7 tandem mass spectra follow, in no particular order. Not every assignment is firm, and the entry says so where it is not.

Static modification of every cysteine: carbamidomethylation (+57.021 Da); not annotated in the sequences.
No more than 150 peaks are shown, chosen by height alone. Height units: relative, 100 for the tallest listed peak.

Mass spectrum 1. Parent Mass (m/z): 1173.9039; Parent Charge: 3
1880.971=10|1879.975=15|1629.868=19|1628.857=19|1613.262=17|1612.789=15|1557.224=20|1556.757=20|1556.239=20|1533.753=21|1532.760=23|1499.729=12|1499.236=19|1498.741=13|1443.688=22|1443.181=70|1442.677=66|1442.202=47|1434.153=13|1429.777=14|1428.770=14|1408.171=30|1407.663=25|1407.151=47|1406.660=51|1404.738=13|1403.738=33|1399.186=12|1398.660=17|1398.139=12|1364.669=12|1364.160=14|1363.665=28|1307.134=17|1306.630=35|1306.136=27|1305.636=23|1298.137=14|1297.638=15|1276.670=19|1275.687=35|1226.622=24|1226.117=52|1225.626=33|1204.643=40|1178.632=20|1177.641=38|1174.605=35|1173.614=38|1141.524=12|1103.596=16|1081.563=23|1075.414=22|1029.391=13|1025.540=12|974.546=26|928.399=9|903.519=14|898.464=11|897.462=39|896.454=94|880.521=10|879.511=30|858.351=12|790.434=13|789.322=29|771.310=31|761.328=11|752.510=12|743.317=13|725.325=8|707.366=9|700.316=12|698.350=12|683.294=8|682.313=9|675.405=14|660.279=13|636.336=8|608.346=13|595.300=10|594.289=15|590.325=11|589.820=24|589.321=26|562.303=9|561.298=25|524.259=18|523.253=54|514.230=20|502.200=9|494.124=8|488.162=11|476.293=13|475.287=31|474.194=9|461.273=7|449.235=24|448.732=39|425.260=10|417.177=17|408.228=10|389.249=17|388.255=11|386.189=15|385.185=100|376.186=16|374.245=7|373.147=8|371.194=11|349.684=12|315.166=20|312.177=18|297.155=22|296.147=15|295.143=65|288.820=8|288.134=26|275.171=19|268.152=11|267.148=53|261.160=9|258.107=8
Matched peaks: -
Potential peptides: not identified
Observed mass: 3518.690 Da

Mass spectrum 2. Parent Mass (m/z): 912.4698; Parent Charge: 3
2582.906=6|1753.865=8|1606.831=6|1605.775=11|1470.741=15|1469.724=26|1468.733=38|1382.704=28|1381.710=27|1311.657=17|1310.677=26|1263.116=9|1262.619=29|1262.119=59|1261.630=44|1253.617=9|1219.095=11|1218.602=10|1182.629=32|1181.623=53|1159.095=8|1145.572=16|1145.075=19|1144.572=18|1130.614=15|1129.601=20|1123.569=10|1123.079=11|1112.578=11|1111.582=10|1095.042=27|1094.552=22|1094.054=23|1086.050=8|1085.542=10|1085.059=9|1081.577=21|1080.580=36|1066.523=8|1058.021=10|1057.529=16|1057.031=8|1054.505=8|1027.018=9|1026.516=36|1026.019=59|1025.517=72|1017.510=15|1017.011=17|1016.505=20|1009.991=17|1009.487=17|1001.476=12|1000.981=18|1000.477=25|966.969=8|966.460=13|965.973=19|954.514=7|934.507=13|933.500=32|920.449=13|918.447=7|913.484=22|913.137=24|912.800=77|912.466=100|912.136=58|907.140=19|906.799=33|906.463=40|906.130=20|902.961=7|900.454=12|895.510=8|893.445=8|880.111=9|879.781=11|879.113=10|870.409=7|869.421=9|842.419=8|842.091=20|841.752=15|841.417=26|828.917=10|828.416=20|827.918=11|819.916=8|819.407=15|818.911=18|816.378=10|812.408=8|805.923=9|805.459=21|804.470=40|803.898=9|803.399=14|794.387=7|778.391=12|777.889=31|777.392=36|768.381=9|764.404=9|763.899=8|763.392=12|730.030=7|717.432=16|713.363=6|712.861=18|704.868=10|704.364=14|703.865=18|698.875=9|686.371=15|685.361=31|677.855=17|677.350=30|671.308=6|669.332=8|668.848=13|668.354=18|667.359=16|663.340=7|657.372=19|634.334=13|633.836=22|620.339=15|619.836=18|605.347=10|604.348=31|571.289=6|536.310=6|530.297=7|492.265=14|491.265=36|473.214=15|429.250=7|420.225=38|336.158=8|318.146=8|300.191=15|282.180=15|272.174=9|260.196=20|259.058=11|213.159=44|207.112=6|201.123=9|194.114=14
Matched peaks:
y(2) +LK	260.20
y(3) +C	420.23
y(4) +A	491.27
y(5) +L	604.35
y(6) +L	717.43
y(7) +S	804.47
y(8) +E	933.50
y(9) +F	1080.58
y(10) +T	1181.62
y(11) +E	1310.68
y(12) +A	1381.71
y(13) +S	1468.73
y(14) +H	1605.78
y(14)++	803.40
y(16)++ +SF	920.45
y(18)++ +PI	1025.52
y(19)++ +H	1094.05
y(20)++ +T	1144.57
y(21)+++ +F	812.41
y(22)++ +S	1261.63
y(22)+++	841.42
y(23)+++ +L	879.11
b(2) +VL	213.16
b(3) +S	300.19
b(6) +FTH	685.36
b(8) +PI	895.51
b(10) +SF	1129.60
b(11)++ +H	633.84
b(12)++ +S	677.35
b(13)++ +A	712.86
b(14)++ +E	777.39
b(15)++ +T	827.92
b(17)++ +FE	965.97
b(18)++ +S	1009.49
y(14)-H2O++	794.39
y(18)-H2O++	1016.51
y(19)-H2O++	1085.06
y(19)-NH3++	1085.54
b(3)-H2O	282.18
b(4)-H2O	429.25
b(5)-H2O	530.30
b(6)-H2O	667.36
b(10)-H2O	1111.58
b(12)-H2O++	668.35
b(13)-H2O++	703.87
b(14)-H2O++	768.38
b(15)-H2O++	818.91
b(18)-H2O++	1000.48
b(19)-H2O++	1057.03
a(6)	657.37
precursor-H2O+++	906.13
precursor-NH3+++	906.46
precursor+++	912.14
LS internal	201.12
SFT-H2O internal	318.15
SFT internal	336.16
SFTH internal	473.21
PISFHS internal	669.33
y(4) M+1	492.27
y(5) M+1	605.35
b(11)++ M+1	634.33
b(12)-H2O++ M+1	668.85
b(12)++ M+1	677.86
b(6) M+1	686.37
b(13)-H2O++ M+1	704.36
b(13)-H2O++ M+2	704.87
b(13)++ M+1	713.36
b(14)++ M+1	777.89
b(14)++ M+2	778.39
y(14)++ M+1	803.90
b(15)-H2O++ M+1	819.41
b(15)-H2O++ M+2	819.92
b(15)++ M+1	828.42
b(15)++ M+2	828.92
y(22)+++ M+1	841.75
y(22)+++ M+2	842.09
y(22)+++ M+3	842.42
precursor-NH3+++ M+1	906.80
precursor-NH3+++ M+2	907.14
precursor+++ M+1	912.47
precursor+++ M+2	912.80
precursor+++ M+3	913.14
y(8) M+1	934.51
b(17)++ M+1	966.46
b(17)++ M+2	966.97
b(18)-H2O++ M+1	1000.98
b(18)-H2O++ M+2	1001.48
b(18)++ M+1	1009.99
y(18)-H2O++ M+1	1017.01
y(18)-H2O++ M+2	1017.51
y(18)++ M+1	1026.02
y(18)++ M+2	1026.52
y(18)++ M+3	1027.02
b(19)-H2O++ M+1	1057.53
b(19)-H2O++ M+2	1058.02
y(9) M+1	1081.58
y(19)-NH3++ M+1	1086.05
y(19)++ M+1	1094.55
y(19)++ M+2	1095.04
b(10)-H2O M+1	1112.58
b(10) M+1	1130.61
y(20)++ M+1	1145.08
y(20)++ M+2	1145.57
y(10) M+1	1182.63
y(22)++ M+1	1262.12
y(22)++ M+2	1262.62
y(22)++ M+3	1263.12
y(12) M+1	1382.70
y(13) M+1	1469.72
y(13) M+2	1470.74
Potential peptides: {"VLSFTHPISFHSAETFESLLACLK via the M+1 peak": 0.99}
Modified residues: only the fixed ones; Protein's organism: Homo sapiens; Observed mass: 2734.388 Da (M+1 peak); Residues whose order the peaks leave open: P7-I8, S9-F10, L23-K24

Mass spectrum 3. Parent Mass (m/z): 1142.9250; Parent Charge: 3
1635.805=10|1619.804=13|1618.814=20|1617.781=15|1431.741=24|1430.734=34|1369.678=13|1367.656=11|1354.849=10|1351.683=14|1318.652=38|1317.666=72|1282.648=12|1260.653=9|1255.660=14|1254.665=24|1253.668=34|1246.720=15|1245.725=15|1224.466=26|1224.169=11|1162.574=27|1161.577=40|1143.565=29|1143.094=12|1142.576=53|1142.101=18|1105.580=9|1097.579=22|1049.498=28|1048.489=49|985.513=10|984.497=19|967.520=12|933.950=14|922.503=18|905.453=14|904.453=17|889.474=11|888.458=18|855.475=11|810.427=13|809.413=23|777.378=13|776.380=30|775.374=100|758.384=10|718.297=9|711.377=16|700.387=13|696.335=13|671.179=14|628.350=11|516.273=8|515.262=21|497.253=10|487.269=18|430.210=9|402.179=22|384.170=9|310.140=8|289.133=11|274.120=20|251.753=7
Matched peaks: -
Potential peptides: no confident match
Observed mass: 3425.753 Da

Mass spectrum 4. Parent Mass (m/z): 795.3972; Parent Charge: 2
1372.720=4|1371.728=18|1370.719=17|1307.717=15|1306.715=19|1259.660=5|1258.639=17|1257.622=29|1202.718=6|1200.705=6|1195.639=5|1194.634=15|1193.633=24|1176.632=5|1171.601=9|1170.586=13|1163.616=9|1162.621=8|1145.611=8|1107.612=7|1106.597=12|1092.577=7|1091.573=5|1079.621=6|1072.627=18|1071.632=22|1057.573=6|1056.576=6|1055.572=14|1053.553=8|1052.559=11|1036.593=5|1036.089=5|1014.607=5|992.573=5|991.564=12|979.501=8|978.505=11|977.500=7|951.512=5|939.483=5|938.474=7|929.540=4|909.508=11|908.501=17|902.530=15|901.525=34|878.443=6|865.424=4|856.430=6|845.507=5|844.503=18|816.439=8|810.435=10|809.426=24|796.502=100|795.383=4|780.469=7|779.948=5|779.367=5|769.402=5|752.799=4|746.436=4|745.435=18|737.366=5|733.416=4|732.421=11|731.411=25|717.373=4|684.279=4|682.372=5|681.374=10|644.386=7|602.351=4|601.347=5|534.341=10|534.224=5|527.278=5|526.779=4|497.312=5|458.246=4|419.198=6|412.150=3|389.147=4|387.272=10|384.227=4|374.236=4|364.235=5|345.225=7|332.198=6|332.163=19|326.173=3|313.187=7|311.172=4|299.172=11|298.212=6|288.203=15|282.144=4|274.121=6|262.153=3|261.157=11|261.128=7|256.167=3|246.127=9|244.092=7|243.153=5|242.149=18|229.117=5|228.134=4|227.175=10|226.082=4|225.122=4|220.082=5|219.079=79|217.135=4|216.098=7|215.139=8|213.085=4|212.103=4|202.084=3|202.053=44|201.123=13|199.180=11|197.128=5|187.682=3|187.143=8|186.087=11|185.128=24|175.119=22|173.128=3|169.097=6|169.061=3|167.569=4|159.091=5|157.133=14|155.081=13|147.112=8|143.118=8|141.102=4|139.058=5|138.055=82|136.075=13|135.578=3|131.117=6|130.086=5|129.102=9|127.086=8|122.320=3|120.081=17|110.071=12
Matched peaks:
y(1) +R	175.12
y(2) +L	288.20
y(3) +V	387.27
y(4) +F	534.34
y(5) +M[Oxidation]	681.37
y(6) +Q	809.43
y(7) +V	908.50
y(8) +F	1055.57
y(9) +D	1170.59
y(10) +S	1257.62
y(11) +L	1370.72
b(2) +AM[Oxidation]	219.08
b(3) +L	332.16
b(4) +S	419.20
b(5) +D	534.22
y(6)-CH4SO	745.44
y(7)-CH4SO	844.50
y(8)-CH4SO	991.56
y(9)-CH4SO	1106.60
y(10)-CH4SO	1193.63
y(11)-CH4SO	1306.72
b(2)-CH4SO	155.08
imm F	120.08
b(2) M+1	220.08
y(5) M+1	682.37
y(6)-CH4SO M+1	746.44
y(6) M+1	810.44
y(7)-CH4SO M+1	845.51
y(7) M+1	909.51
y(8)-CH4SO M+1	992.57
y(8) M+1	1056.58
y(8) M+2	1057.57
y(9)-CH4SO M+1	1107.61
y(9) M+1	1171.60
y(10)-CH4SO M+1	1194.63
y(10)-CH4SO M+2	1195.64
y(10) M+1	1258.64
y(10) M+2	1259.66
y(11)-CH4SO M+1	1307.72
y(11) M+1	1371.73
y(11) M+2	1372.72
Potential peptides: {"AM[Oxidation]LSDFVQM[Oxidation]FVLR via the M+1 peak": 0.99}
Modified residues: oxidation on M2 and oxidation on M9; Protein's organism: Homo sapiens; Observed mass: 1588.780 Da (M+1 peak); Residues whose order the peaks leave open: A1-M2

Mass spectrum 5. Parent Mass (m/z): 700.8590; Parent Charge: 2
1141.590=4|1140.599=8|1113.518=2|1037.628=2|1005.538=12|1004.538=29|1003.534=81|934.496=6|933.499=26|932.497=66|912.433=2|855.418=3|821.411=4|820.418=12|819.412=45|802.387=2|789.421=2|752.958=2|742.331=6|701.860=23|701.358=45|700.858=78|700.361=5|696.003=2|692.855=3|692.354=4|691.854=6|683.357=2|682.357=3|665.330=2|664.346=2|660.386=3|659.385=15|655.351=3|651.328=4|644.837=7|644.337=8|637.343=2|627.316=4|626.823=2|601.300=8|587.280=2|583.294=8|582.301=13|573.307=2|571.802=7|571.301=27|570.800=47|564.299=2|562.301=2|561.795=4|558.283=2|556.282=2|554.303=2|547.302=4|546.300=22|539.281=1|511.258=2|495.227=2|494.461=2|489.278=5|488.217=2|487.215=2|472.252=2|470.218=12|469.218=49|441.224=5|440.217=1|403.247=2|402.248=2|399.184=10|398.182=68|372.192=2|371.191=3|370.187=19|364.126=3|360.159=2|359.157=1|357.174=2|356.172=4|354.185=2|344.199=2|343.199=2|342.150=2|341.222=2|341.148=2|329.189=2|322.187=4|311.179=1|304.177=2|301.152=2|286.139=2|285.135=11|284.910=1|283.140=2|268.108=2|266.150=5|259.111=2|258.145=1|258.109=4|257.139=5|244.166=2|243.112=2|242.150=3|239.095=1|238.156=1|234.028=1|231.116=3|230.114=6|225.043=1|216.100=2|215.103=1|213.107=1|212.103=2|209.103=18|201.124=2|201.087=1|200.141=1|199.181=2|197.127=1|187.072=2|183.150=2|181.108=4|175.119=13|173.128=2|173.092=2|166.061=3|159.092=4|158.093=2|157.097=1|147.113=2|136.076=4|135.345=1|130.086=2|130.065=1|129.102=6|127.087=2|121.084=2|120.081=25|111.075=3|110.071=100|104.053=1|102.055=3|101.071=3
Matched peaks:
y(1) +R	175.12
y(4) +GGL	402.25
y(5) +S	489.28
y(6) +G	546.30
y(7) +L	659.39
y(8) +C	819.41
y(9) +L	932.50
y(10) +A	1003.53
y(11) +H	1140.60
y(11)++	570.80
y(12)++ +F	644.34
b(3) +[Acetyl]-AFH	398.18
b(4) +A	469.22
b(5) +L	582.30
b(6) +C	742.33
b(7) +L	855.42
b(8) +G	912.43
b(11) +SGG	1113.52
y(1)-NH3	158.09
y(5)-NH3	472.25
y(8)-NH3	802.39
y(11)-H2O++	561.80
b(2)-H2O	243.11
b(5)-H2O	564.30
a(3)	370.19
a(4)	441.22
a(5)	554.30
precursor-H2O++	691.85
precursor++	700.86
HA-CO internal	181.11
HA internal	209.10
FH-CO internal	257.14
LGS internal	258.15
FH internal	285.14
HAL internal	322.19
FHA internal	356.17
imm H	110.07
imm F	120.08
imm H M+1	111.08
imm F M+1	121.08
FH internal M+1	286.14
a(3) M+1	371.19
b(3) M+1	399.18
b(4) M+1	470.22
y(6) M+1	547.30
y(11)-H2O++ M+1	562.30
y(11)++ M+1	571.30
y(11)++ M+2	571.80
b(5) M+1	583.29
y(12)++ M+1	644.84
y(7) M+1	660.39
precursor-H2O++ M+1	692.35
precursor-H2O++ M+2	692.86
precursor++ M+1	701.36
precursor++ M+2	701.86
y(8) M+1	820.42
y(8) M+2	821.41
y(9) M+1	933.50
y(9) M+2	934.50
y(10) M+1	1004.54
y(10) M+2	1005.54
y(11) M+1	1141.59
Potential peptides: {"[Acetyl]-AFHALCLGSGGLR": 0.99}
Modified residues: acetylation on the N-terminus; Protein's organism: Homo sapiens; Observed mass: 1399.703 Da; Residues whose order the peaks leave open: none

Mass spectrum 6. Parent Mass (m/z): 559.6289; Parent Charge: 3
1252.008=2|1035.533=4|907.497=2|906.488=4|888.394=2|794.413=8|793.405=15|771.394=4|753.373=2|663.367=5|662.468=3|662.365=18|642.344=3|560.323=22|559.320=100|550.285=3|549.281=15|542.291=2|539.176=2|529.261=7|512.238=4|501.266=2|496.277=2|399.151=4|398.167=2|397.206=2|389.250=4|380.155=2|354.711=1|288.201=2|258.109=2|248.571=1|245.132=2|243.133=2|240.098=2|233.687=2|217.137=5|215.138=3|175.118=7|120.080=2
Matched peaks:
y(1) +R	175.12
y(2) +I	288.20
y(3) +T	389.25
y(4) +C	549.28
y(5) +L	662.37
y(6) +M	793.41
y(6)++	397.21
y(7) +I	906.49
y(8) +E	1035.53
b(2) +QE	258.11
b(5) +SAL	529.26
b(6) +I	642.34
b(7) +E	771.39
b(2)-H2O	240.10
b(4)-H2O	398.17
b(4)-NH3	399.15
b(5)-NH3	512.24
b(7)-H2O	753.37
a(5)	501.27
TI internal	215.14
IM-CO internal	217.14
IE internal	243.13
IM internal	245.13
y(4) M+1	550.29
y(5) M+1	663.37
y(6) M+1	794.41
y(7) M+1	907.50
Potential peptides: {"QESALIEIMLCTIR": 0.99}
Modified residues: only the fixed ones; Protein's organism: Homo sapiens; Observed mass: 1675.865 Da; Residues whose order the peaks leave open: Q1-E2, S3-L5

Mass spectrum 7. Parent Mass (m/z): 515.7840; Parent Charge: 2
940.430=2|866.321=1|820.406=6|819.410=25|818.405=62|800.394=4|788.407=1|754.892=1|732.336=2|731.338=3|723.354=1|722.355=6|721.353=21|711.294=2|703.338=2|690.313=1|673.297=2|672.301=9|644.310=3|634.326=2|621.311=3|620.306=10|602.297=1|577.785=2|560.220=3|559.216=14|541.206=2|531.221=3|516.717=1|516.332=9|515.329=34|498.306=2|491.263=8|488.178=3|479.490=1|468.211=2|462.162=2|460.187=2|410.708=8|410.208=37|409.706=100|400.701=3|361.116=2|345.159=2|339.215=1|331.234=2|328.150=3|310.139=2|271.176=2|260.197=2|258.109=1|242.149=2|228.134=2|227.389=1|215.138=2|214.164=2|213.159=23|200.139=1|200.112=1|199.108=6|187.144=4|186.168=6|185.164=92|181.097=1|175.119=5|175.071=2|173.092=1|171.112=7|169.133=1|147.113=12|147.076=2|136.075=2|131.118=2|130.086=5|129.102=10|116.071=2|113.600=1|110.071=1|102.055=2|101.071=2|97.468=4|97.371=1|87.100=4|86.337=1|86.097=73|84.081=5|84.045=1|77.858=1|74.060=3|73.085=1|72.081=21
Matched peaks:
y(1) +K	147.11
y(2) +I	260.20
y(3) +A	331.23
y(4) +C	491.26
y(5) +E	620.31
y(6) +T	721.35
y(7) +P	818.41
y(7)++	409.71
b(2) +VI	213.16
y(1)-H2O	129.10
y(1)-NH3	130.09
y(5)-H2O	602.30
y(6)-H2O	703.34
y(7)-H2O	800.39
y(7)-H2O++	400.70
a(2)	185.16
PT-CO internal	171.11
PT-H2O internal	181.10
PT internal	199.11
PTE-H2O internal	310.14
PTE internal	328.15
CAI internal	345.16
ECA internal	361.12
TECA internal	462.16
PTEC internal	488.18
PTECA internal	559.22
PTECAI internal	672.30
imm V	72.08
imm T	74.06
imm E-H2O	84.05
imm K-NH3	84.08
imm L/I	86.10
imm E	102.06
imm V M+1	73.09
imm L/I M+1	87.10
a(2) M+1	186.17
PT internal M+1	200.11
b(2) M+1	214.16
y(7)++ M+1	410.21
y(7)++ M+2	410.71
PTECA internal M+1	560.22
y(5) M+1	621.31
PTECAI internal M+1	673.30
y(6) M+1	722.36
y(6) M+2	723.35
y(7) M+1	819.41
y(7) M+2	820.41
Potential peptides: {"VIPTECAIK": 0.99}
Modified residues: only the fixed ones; Protein's organism: Homo sapiens; Observed mass: 1029.553 Da; Residues whose order the peaks leave open: V1-I2

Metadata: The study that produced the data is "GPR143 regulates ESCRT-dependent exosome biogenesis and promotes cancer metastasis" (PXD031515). Sample origin: Homo sapiens. The mass spectrometer was Q Exactive.